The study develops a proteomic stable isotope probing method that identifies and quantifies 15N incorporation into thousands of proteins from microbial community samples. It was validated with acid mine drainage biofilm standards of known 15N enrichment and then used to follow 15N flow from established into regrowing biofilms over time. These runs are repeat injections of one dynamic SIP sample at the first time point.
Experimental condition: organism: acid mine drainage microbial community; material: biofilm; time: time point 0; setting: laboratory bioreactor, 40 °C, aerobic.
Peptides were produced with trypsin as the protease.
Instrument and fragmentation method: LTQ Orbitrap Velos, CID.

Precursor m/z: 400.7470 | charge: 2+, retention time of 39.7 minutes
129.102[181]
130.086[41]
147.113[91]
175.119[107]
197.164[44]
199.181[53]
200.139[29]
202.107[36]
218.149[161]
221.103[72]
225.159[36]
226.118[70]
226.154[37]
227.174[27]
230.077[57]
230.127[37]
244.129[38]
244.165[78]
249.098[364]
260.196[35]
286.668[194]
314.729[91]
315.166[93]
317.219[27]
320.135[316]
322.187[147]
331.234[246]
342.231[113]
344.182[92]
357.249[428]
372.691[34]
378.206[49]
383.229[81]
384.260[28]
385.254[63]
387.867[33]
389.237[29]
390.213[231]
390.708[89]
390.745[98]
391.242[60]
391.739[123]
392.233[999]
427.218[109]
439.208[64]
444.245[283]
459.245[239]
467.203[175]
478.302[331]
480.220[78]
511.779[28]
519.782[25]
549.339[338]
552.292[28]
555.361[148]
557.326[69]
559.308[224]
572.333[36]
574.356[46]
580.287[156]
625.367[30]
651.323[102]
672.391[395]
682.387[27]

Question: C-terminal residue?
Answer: That is lysine (K).

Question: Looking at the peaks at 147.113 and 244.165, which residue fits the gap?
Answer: The observed gap, 97.052, agrees with the residue mass of proline (P), 97.053.

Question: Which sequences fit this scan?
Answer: KLSDLPK
Match probability: 98%

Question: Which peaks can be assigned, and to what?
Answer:
147.113 y1
244.165 y2
357.249 y3
559.308 y5
672.391 y6
444.245 b4
557.326 b5
129.102 y1-H2O
130.086 y1-NH3
226.154 y2-H2O
225.159 b2-NH3
427.218 b4-NH3
391.739 precursor-H2O++
392.233 precursor-NH3++

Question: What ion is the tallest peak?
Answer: The signal at m/z 392.233 is annotated precursor-NH3++: the whole peptide after loss of ammonia.

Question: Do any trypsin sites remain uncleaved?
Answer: 1 found, after K1.